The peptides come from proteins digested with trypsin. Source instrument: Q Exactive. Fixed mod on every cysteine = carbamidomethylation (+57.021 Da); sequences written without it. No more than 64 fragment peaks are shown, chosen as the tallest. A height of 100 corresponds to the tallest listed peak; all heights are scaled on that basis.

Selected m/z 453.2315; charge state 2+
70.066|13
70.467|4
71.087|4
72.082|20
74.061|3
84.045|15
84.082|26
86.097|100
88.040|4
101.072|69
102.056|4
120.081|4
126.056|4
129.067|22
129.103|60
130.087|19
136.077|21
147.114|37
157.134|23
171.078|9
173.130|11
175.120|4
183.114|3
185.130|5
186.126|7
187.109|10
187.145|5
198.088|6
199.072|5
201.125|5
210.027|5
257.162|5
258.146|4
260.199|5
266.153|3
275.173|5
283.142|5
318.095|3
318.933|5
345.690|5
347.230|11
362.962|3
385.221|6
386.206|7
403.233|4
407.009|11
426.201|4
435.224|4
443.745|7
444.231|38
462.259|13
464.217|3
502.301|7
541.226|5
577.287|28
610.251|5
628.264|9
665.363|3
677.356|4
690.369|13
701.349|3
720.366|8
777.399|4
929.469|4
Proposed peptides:
1. QSLDDSIK | 99%
Modified residues: none
Calculated mass: 904.4502 Da
Matched intensity: 65%
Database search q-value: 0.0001
Observed mass: 904.448 Da
Peak annotations:
70.066|13 "?"
70.467|4 "?"
71.087|4 "?"
72.082|20 "?"
74.061|3 "?"
84.045|15 "immonium Q-NH3"
84.082|26 "immonium K-NH3"
86.097|100 "immonium L/I"
88.040|4 "immonium D"
101.072|69 "a1"
102.056|4 "?"
120.081|4 "?"
126.056|4 "?"
129.067|22 "?"
129.103|60 "y1-H2O"
130.087|19 "y1-NH3"
136.077|21 "?"
147.114|37 "y1"
157.134|23 "?"
171.078|9 "?"
173.130|11 "internal SL-CO"
175.120|4 "?"
183.114|3 "internal SL-H2O"
185.130|5 "?"
186.126|7 "?"
187.109|10 "?"
187.145|5 "?"
198.088|6 "b2-H2O"
199.072|5 "b2-NH3"
201.125|5 "internal SL"
210.027|5 "?"
257.162|5 "?"
258.146|4 "?"
260.199|5 "y2"
266.153|3 "?"
275.173|5 "?"
283.142|5 "?"
318.095|3 "internal DDS"
318.933|5 "?"
345.690|5 "y6++"
347.230|11 "y3"
362.962|3 "?"
385.221|6 "?"
386.206|7 "?"
403.233|4 "?"
407.009|11 "?"
426.201|4 "b4-H2O"
435.224|4 "?"
443.745|7 "?"
444.231|38 "parent-H2O++"
462.259|13 "y4"
464.217|3 "?"
502.301|7 "?"
541.226|5 "b5-H2O"
577.287|28 "y5"
610.251|5 "?"
628.264|9 "b6-H2O"
665.363|3 "?"
677.356|4 "?"
690.369|13 "y6"
701.349|3 "?"
720.366|8 "?"
777.399|4 "y7"
929.469|4 "?"